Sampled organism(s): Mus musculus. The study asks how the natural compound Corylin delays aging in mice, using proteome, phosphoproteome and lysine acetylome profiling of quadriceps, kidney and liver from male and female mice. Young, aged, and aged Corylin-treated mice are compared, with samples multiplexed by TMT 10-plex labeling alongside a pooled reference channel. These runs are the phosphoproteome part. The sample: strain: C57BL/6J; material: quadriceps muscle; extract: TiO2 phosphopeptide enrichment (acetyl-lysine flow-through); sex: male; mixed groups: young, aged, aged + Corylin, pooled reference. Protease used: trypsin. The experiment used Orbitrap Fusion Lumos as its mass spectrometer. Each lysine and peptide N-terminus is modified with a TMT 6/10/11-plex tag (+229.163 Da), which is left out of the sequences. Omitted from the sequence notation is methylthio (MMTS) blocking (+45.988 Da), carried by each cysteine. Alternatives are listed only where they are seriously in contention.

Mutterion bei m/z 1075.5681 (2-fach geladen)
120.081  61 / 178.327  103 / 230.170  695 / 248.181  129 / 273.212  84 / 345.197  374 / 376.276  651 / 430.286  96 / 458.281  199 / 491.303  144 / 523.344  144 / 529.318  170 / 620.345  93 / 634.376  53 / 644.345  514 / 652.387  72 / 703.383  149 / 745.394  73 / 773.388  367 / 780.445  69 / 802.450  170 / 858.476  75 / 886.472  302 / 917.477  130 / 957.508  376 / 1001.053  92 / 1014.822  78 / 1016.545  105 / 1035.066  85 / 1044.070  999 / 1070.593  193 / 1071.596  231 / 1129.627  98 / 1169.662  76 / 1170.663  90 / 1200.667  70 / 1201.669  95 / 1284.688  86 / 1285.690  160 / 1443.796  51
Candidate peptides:
  DLADELALVDVM(ox)EDK, probability 99%
Mods: oxidation on M12; Elemental formula: C87[13C]8H158N18[15N]2O33S; Theoretical neutral mass: 2149.1230 Da; Error: -0.6 ppm; Protein match: L-lactate dehydrogenase A chain (Ldha, P06151); Position in protein: 43-57; Organism: Mus musculus; Precursor neutral mass: 2149.122 Da; Residues the ladder does not order: V11-M12
Peak identities: intact tag 230.170, b1+ 345.197, y1+ 376.276, a2+ 430.286, b2+ 458.281, y2+ 491.303, b3+ 529.318, y3+ 620.345, b4+ 644.345, y4-CH4SO+ 703.383, y11-NH3++ 745.394, b5+ 773.388, y5-CH4SO+ 802.450, a6+ 858.476, b6+ 886.472, y6-CH4SO+ 917.477, b7+ 957.508, y7-CH4SO+ 1016.545, b8+ 1070.593, b8+ 13C 1071.596, y8-CH4SO+ 1129.627, b9+ 1169.662, b9+ 13C 1170.663, y9-CH4SO+ 1200.667, y9-CH4SO+ 13C 1201.669, b10+ 1284.688